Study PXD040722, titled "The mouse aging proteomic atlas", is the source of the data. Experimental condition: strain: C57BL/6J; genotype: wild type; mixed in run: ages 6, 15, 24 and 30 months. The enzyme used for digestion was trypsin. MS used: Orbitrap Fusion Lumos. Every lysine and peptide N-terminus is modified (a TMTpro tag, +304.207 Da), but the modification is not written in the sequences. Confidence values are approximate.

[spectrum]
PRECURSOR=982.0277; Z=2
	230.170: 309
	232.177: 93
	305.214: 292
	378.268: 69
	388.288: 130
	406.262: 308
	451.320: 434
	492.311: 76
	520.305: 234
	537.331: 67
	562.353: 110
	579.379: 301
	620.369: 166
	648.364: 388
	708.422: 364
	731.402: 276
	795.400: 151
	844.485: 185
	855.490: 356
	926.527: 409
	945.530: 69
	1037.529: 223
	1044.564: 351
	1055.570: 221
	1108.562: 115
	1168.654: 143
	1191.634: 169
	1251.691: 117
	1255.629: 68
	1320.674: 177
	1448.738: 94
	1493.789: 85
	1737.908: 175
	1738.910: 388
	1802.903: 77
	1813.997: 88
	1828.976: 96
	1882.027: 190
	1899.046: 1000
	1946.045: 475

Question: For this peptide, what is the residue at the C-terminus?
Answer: K (lysine).

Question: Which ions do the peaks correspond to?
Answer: [(451.32, "y1"), (579.38, "y2"), (708.42, "y3"), (855.49, "y4"), (926.53, "y5"), (1055.57, "y6"), (1168.65, "y7"), (406.26, "b1"), (520.31, "b2"), (648.36, "b3"), (795.40, "b4"), (1037.53, "b6"), (1108.56, "b7"), (1255.63, "b8"), (562.35, "y2-NH3"), (1251.69, "y8-CH4SO"), (1493.79, "y10-CH4SO"), (731.40, "b4-CH4SO"), (844.49, "b5-CH4SO"), (1044.56, "b7-CH4SO"), (1191.63, "b8-CH4SO"), (1320.67, "b9-CH4SO"), (1448.74, "b10-CH4SO"), (378.27, "a1"), (492.31, "a2"), (620.37, "a3"), (305.21, "whole tag")]

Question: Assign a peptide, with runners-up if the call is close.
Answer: TNQM(+15.99)LEAFEQK
Reliability: confident

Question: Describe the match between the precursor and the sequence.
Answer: Compared with the calculated m/z (982.0262), the error amounts to +1.6 ppm.

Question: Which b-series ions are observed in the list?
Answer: b1, b2, b3, b4, b6, b7 and b8.

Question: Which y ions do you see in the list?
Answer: y1, y2, y3, y4, y5, y6 and y7.